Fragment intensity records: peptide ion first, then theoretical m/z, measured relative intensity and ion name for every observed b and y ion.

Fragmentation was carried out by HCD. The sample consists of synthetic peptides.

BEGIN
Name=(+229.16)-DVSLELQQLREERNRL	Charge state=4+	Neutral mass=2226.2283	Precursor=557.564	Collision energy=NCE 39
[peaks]
(531.298,100) b3
(345.197,69) b1
(558.347,61) y4
(444.266,57) b2
(344.198,56) y5^2
(644.382,44) b4
(773.424,42) b5
(485.611,19) y11^3
(447.916,15) y10^3
(671.371,15) y10^2
(706.409,13) b10^2
(279.677,10) y4^2
(770.930,10) b11^2
(132.102,8) y1
(792.434,8) y12^2
(402.246,7) y3
(607.342,6) y9^2
(892.492,6) y14^2
(288.203,5) y2
(543.312,5) y8^2
(528.625,4) y12^3
(595.331,4) y14^3
(886.508,4) b6
(848.976,3) y13^2
(1014.567,3) b7
(324.849,2) y7^3
(408.720,2) y6^2
END

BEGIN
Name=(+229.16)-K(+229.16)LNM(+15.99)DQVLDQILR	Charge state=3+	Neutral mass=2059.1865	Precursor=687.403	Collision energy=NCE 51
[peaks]
(175.119,100) y1
(529.346,91) y4
(294.218,34) b1^2
(407.781,33) b3^2
(587.428,18) b1
(288.203,16) y2
(350.760,16) b2^2
(984.584,15) y8
(757.457,13) y6
(401.287,12) y3
(644.373,12) y5
(538.812,11) b5^2
(814.555,7) b3
(602.842,5) b6^2
(700.512,4) b2
(1099.611,4) y9
(766.431,2) b9^2
(481.299,1) b4^2
(652.376,1) b7^2
END

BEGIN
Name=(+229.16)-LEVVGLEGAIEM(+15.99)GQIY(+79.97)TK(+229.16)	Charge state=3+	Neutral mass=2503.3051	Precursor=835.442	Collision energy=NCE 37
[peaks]
(720.353,100) y3
(376.276,85) y1
(727.455,82) b5
(1097.640,71) b9
(477.323,63) y2
(833.437,59) y4
(670.434,58) b4
(571.365,48) b3
(1026.603,47) b8
(840.539,42) b6
(1018.517,30) y6
(472.297,28) b2
(969.582,26) b7
(343.254,22) b1
(417.222,16) y4^2
(1210.724,15) b10
(1339.767,6) b11
END

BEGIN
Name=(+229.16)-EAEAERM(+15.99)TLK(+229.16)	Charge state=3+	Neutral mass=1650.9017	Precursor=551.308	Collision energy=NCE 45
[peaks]
(489.360,100) y2
(559.292,98) b3
(376.276,77) y1
(630.330,61) b4
(759.372,47) b5
(359.213,40) b1
(590.407,37) y3
(430.250,29) b2
(458.240,19) b6^2
(245.184,2) y2^2
(647.355,2) y9^2
(915.473,1) b6
END

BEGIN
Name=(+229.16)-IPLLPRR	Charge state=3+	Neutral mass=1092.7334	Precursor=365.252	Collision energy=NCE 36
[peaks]
(343.254,100) b1
(175.119,44) y1
(376.250,43) y6^2
(553.391,35) b3
(428.273,20) y3
(440.307,13) b2
(214.640,9) y3^2
(751.494,7) y6
(271.182,5) y4^2
(541.357,5) y4
(654.441,3) y5
(666.475,3) b4
(327.724,2) y5^2
END

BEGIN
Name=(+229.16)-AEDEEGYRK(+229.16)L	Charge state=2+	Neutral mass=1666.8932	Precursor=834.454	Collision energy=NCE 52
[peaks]
(545.277,100) b3
(301.207,54) b1
(430.250,37) b2
(489.360,33) y2
(674.319,26) b4
(860.383,15) b6
(803.362,14) b5
(865.546,8) y5
(1123.631,5) y7
(645.461,4) y3
END

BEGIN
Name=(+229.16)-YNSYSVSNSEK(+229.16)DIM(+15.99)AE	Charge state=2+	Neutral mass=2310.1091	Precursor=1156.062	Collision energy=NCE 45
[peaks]
(393.234,100) b1
(507.276,94) b2
(594.308,75) b3
(844.404,57) b5
(757.372,47) b4
(943.472,16) b6
(916.957,9) b12^2
(1030.504,9) b7
(1144.547,7) b8
(859.443,4) b11^2
(148.060,3) y1
(366.133,2) y3
(1231.579,2) b9
(1360.622,2) b10
END

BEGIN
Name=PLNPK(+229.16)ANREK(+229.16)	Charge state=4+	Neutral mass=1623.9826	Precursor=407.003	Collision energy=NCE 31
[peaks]
(472.289,100) y8^3
(509.984,69) y9^3
(434.275,57) y7^3
(211.144,8) b2
(325.187,3) b3
(376.276,3) y1
(423.753,2) y5^2
(505.318,2) y2
(650.909,2) y7^2
(388.235,1) y4^2
(390.252,1) b5^2
(401.924,1) y6^3
END

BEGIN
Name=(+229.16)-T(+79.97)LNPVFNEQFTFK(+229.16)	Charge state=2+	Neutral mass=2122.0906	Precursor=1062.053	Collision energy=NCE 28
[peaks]
(638.311,100) b3
(1485.794,58) y10
(411.184,53) b1
(376.276,40) y1
(624.392,25) y3
(523.344,23) y2
(1289.673,23) y8
(834.432,20) b5
(1142.604,20) y7
(899.519,17) y5
(1599.837,17) y11
(524.268,15) b2
(771.460,15) y4
(1712.921,13) y12
(981.501,12) b6
(1028.561,11) y6
(743.401,8) y10^2
(1095.544,6) b7
(1224.586,4) b8
(1388.741,3) y9
(735.364,2) b4
(800.422,2) y11^2
(1352.645,2) b9
(1499.713,2) b10
END

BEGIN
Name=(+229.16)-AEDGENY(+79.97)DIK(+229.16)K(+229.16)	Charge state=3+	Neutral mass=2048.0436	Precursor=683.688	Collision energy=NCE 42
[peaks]
(545.277,100) b3
(423.812,91) y3^2
(376.276,70) y1
(301.207,34) b1
(430.250,29) b2
(1203.440,24) b8
(731.341,20) b5
(752.894,18) y8^2
(845.384,13) b6
(602.298,11) b4
(481.326,10) y4^2
(367.270,9) y2^2
(733.534,7) y2
(602.841,6) y5^2
(659.862,6) y6^2
(810.408,4) y9^2
(846.618,4) y3
(1088.413,4) b7
END

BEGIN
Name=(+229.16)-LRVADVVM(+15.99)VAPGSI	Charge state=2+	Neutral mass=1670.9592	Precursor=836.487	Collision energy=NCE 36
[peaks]
(565.334,100) b8^2
(373.208,69) y4
(491.816,34) b7^2
(614.868,26) b9^2
(784.488,26) b5
(650.386,16) b10^2
(219.134,13) y2
(444.245,12) y5
(982.625,10) b7
(1129.660,8) b8
(1299.766,8) b10
(883.556,7) b6
(276.155,6) y3
(132.102,4) y1
(1228.729,3) b9
(598.424,2) b3
(669.461,2) b4
(343.254,1) b1
END

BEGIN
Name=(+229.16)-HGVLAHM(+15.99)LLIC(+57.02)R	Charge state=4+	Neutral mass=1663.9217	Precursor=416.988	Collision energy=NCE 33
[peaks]
(448.234,100) y3
(561.318,88) y4
(422.753,82) b6^2
(707.440,59) b5
(184.118,56) b1^2
(424.251,56) b2
(674.402,53) y5
(282.171,51) b6^3
(331.183,48) b7^3
(335.150,44) y2
(523.319,40) b3
(496.271,38) b7^2
(175.119,37) y1
(318.705,33) b4^2
(636.403,27) b4
(367.229,25) b1
(354.224,22) b5^2
(212.629,20) b2^2
(479.752,20) y7^2
(262.163,15) b3^2
(552.813,12) b8^2
(571.812,10) y9^2
(821.437,9) y6
(515.270,7) y8^2
(224.620,3) y3^2
(844.499,3) b6
(368.878,2) b8^3
(281.163,1) y4^2
END

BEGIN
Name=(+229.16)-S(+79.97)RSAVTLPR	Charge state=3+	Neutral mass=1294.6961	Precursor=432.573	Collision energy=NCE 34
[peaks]
(486.303,100) y4
(175.119,50) y1
(272.172,42) y2
(385.256,37) y3
(585.372,31) y5
(293.190,18) y5^2
(743.441,17) y7
(656.409,16) y6
(277.138,9) b2^2
(405.707,8) b5^2
(320.654,6) b3^2
(456.231,6) b6^2
(356.173,5) b4^2
(397.169,4) b1
(243.655,2) y4^2
END